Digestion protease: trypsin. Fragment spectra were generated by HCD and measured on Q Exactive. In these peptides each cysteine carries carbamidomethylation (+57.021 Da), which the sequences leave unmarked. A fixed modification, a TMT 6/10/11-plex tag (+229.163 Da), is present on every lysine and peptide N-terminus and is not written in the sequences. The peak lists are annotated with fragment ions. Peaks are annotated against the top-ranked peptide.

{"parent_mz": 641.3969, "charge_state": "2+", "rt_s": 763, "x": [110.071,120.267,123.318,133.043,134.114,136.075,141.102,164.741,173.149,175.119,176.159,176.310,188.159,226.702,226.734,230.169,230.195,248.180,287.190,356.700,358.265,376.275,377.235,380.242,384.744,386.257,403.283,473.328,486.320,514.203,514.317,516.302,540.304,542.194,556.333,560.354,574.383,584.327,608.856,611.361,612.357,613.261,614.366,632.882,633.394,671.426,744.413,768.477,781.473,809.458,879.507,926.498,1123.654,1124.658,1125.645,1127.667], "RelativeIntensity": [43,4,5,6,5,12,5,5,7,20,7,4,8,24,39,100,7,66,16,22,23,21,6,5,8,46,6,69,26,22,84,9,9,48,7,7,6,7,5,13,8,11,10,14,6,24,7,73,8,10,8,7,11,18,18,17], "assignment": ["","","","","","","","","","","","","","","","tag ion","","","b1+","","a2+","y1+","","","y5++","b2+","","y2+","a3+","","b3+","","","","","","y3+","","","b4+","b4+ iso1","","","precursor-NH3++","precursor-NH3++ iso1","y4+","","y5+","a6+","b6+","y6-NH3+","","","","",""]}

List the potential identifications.
GVQPPTPK
Chance of being right: 0.99

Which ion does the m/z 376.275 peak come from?
The annotation at m/z 376.275 is y1+, which stands for the last residue (K), charge 1+.

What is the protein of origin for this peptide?
Protein SUPPRESSOR OF QUENCHING 1, chloroplastic (SOQ1, Q8VZ10), residues 901 to 908; number of other genes with the same peptide: 3.